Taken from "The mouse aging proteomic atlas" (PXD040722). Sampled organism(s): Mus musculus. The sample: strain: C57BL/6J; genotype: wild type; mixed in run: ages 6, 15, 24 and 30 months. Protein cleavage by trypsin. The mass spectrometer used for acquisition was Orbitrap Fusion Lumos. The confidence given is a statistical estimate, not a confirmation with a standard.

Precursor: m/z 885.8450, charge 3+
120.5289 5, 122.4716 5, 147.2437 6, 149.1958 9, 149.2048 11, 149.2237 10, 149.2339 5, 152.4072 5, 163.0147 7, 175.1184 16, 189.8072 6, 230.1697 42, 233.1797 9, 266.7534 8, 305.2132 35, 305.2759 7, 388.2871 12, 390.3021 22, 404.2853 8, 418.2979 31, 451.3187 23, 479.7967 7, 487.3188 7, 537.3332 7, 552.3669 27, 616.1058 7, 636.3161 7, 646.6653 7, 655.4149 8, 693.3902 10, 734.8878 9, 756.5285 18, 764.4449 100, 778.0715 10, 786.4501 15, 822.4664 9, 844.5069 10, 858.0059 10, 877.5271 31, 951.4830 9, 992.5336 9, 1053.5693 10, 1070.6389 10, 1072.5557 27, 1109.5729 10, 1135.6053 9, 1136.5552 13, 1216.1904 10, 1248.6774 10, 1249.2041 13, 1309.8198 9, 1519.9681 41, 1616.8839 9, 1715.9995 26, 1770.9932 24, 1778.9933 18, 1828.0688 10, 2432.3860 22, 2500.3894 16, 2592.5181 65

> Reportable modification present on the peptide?
Yes. Modification(s): a TMTpro tag on the N-terminus, oxidation on M2, a TMTpro tag on K10 and a TMTpro tag on K15.

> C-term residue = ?
Lysine, K.

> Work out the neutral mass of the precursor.
By the relation M = (m/z − 1.00728) × 3, M is 2654.513 Da.

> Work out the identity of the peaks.
305.2132 = cleaved tag | 390.3021 = a(1) | 418.2979 = b(1) | 451.3187 = y(1) | 537.3332 = a(2) | 552.3669 = y(2) | 655.4149 = y(6)^2 | 693.3902 = b(3) | 756.5285 = int. PLK(+304.21)L | 764.4449 = y(4) | 844.5069 = y(10)-NH3^2 | 877.5271 = y(5) | 951.4830 = b(5) | 1072.5557 = b(7)-CH4SO | 1136.5552 = b(7) | 1309.8198 = y(6) | 1519.9681 = y(8) | 1778.9933 = b(10) | 1828.0688 = b(11)-CH4SO

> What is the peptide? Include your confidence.
(+304.21)-IM(+15.99)QEEGQPLK(+304.21)LPDTK(+304.21), very strong, 99%

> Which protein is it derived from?
PAT complex subunit CCDC47 (Ccdc47, Q9D024), residues 342 to 356.

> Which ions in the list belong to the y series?
y1, y2, y4, y5, y6 and y8.

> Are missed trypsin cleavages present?
1, namely after K10.